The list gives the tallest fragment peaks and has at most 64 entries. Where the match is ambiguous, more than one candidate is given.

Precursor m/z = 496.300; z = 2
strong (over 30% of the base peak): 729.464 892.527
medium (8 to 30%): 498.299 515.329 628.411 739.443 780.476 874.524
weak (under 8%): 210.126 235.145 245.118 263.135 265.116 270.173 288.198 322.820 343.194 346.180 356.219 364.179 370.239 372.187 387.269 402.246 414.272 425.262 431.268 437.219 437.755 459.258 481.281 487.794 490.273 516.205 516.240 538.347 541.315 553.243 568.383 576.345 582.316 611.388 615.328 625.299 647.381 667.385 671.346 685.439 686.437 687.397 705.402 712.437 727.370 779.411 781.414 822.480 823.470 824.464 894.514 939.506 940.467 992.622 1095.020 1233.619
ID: VYTIQVLR
Confidence in the match: 99%
Chemical formula: C46H78N12O12 | Calculated mass: 990.5862 Da | Cleavages seen: 6 of 7 | Termini: one end was not made by the enzyme | Order not shown by the fragments: L7-R8
Annotated peaks: 288.198 = y2, 387.269 = y3, 515.329 = y4, 628.411 = y5, 729.464 = y6, 892.527 = y7, 263.135 = b2, 364.179 = b3, 370.239 = y3-NH3, 498.299 = y4-NH3, 611.388 = y5-NH3, 712.437 = y6-NH3, 874.524 = y7-H2O, 437.755 = y7-H2O++, 346.180 = b3-H2O, 459.258 = b4-H2O, 235.145 = a2, 487.794 = prec-NH3++, 265.116 = int(YT), 343.194 = int(TIQ)

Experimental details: The material is from Homo sapiens. Protein digestion was performed with trypsin. MS used: timsTOF Pro. The software merged each recognised isotope cluster into one peak at charge 1.